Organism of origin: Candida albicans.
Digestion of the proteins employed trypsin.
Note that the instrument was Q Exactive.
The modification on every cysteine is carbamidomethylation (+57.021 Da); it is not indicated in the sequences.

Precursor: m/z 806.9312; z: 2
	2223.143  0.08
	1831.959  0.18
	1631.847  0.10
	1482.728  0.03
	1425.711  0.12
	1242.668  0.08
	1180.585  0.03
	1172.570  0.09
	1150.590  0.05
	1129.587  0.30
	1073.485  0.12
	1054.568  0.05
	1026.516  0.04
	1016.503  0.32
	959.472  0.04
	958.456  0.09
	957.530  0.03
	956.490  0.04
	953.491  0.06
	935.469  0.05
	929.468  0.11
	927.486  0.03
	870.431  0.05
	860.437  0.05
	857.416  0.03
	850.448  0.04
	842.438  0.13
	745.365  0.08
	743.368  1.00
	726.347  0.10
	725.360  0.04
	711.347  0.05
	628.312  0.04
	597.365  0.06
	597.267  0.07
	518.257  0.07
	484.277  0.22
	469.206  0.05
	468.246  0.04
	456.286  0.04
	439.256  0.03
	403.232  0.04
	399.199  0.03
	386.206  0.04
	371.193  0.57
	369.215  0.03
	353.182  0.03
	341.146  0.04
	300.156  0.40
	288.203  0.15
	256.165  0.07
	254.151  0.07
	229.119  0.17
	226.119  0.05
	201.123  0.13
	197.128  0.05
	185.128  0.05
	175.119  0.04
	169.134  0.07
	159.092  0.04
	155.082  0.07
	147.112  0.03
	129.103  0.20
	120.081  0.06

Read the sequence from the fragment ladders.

The 2+ precursor ion, m/z 806.9312, has neutral mass 1611.848 Da.

Take water plus a proton (19.018) as the start and read the y series from the C-terminus:
y1 147.112: +128.094 = K
y3 403.232: +256.120 = a gap consistent with Q + Q
y4 518.257: +115.025 = D
y6 743.368: +225.111 = a gap that fits P + Q (order open)
y7 842.438: +99.070 = V
y8 929.468: +87.030 = S
y9 1016.503: +87.035 = S
y10 1129.587: +113.084 = L/I
y11 1242.668: +113.081 = L/I
MH+ exceeds the last y ion by 370.19, corresponding to a gap (residues unknown)

b ions: N-terminus first, starting mass one proton (1.007):
b2 229.119: +228.112 = a gap that fits D + L/I, or E + V, or M + P (order open)
b3 300.156: +71.037 = A
b4 371.193: +71.037 = A
b5 484.277: +113.084 = L/I
b6 597.365: +113.088 = L/I

These steps get as far as <228.112>AALLSSV<225.111>D<256.120>K, leaving the gaps open. Mass does not tell L from I, so L stands for either.

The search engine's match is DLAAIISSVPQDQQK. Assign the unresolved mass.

DL accounts for the 228.112 gap (calc. 228.111).
PQ accounts for the 225.111 gap (calc. 225.111).
QQ accounts for the 256.120 gap (calc. 256.117).
The peptide's calculated mass is 1611.847 Da.

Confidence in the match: 99%
Assigned peaks: 129.103 = y(1)-H2O+, 147.112 = y(1)+, 169.134 = VP-CO internal, 185.128 = LA internal, 197.128 = VP internal, 201.123 = a(2)+, 226.119 = PQ internal, 229.119 = b(2)+, 256.165 = LAA internal, 300.156 = b(3)+, 341.146 = PQD internal, 353.182 = b(4)-H2O+, 371.193 = b(4)+, 386.206 = y(3)-NH3+, 403.232 = y(3)+, 469.206 = PQDQ internal, 484.277 = b(5)+, 518.257 = y(4)+, 597.267 = PQDQQ internal, 597.365 = b(6)+, 725.360 = y(6)-H2O+, 726.347 = y(6)-NH3+, 743.368 = y(6)+, 842.438 = y(7)+, 929.468 = y(8)+, 1016.503 = y(9)+, 1129.587 = y(10)+, 1242.668 = y(11)+